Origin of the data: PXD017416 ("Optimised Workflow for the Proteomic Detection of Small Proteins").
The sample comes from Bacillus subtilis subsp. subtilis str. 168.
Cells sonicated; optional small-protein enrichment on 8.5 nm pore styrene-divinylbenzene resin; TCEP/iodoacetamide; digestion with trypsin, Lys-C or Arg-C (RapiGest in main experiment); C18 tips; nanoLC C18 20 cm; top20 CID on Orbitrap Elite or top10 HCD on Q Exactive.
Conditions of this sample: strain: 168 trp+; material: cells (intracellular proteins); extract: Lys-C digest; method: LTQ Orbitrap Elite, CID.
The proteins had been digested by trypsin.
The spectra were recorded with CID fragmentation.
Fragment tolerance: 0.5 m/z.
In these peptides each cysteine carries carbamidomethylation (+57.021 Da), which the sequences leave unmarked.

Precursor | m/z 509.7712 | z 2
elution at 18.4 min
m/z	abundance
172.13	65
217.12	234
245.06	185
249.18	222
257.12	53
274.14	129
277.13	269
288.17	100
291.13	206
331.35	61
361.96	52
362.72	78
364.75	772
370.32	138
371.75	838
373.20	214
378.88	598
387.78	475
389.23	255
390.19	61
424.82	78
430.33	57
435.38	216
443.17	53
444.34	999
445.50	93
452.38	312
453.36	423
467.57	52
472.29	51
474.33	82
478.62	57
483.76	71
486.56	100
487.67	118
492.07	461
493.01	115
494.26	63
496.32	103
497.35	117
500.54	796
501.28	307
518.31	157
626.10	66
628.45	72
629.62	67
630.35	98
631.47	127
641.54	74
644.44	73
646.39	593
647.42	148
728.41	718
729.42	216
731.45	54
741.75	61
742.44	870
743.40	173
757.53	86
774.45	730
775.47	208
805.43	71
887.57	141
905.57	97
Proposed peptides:
#1 MIQQETRL, 99%
Theoretical neutral mass: 1017.5277 Da
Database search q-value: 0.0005
Species: Bacillus subtilis
Measured neutral mass: 1017.528 Da
Cleavage: one end was not made by the enzyme
Peak identities: 444.34 y7^2+ or b7^2+ | 500.54 precursor-18^2+ | 774.45 y6 | 646.39 y5 | 387.78 y6^2+ | 389.23 y3 | 217.12 a2 | 435.38 y7-18^2+ or b7-18^2+ | 373.20 b3 | 775.47 y6 isotope | 245.06 b2 | 518.31 y4 | 647.42 y5 isotope | 887.57 y7 | 288.17 y2 | 630.35 b5 | 628.45 y5-18 | 390.19 y3 isotope | 731.45 b6